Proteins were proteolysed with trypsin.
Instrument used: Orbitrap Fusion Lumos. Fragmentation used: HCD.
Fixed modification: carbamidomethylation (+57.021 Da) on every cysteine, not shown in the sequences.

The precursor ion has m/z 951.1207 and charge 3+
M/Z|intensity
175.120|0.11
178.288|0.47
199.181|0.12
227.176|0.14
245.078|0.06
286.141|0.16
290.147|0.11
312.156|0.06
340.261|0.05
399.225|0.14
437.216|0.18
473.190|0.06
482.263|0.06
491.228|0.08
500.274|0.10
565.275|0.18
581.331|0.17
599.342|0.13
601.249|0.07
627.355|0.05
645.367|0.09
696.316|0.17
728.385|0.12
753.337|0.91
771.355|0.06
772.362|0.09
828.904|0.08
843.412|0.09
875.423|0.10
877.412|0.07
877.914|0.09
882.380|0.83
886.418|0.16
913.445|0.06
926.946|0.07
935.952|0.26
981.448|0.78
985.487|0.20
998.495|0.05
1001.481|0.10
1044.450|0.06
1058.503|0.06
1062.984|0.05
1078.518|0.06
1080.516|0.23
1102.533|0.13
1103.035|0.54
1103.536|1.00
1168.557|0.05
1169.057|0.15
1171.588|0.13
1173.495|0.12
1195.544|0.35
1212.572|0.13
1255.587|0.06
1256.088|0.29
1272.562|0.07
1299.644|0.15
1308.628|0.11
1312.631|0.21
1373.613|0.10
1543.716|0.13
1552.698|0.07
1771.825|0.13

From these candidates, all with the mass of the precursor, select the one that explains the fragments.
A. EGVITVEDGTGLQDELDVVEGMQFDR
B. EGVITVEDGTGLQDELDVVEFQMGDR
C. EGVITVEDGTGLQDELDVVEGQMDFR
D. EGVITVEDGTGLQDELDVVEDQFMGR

EGVITVEDGTGLQDELDVVEGMQFDR, option A. Ion types: b and y; matched: 25 for A, 22 for B, 23 for C and 21 for D.

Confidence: 95%
Peaks accounted for: y1 = 175.120, internal ED = 245.078, b3 = 286.141, y2 = 290.147, b4 = 399.225, y3 = 437.216, internal DELD = 473.190, b5-H2O = 482.263, y8^2 = 491.228, b5 = 500.274, y4 = 565.275, b6-H2O = 581.331, b6 = 599.342, y5 = 696.316, b7 = 728.385, y6 = 753.337, b8 = 843.412, y7 = 882.380, y8 = 981.448, b10 = 1001.481, b11 = 1058.503, y9 = 1080.516, b12 = 1171.588, y10 = 1195.544, b13 = 1299.644, y11 = 1308.628, b15 = 1543.716, y13 = 1552.698, b17 = 1771.825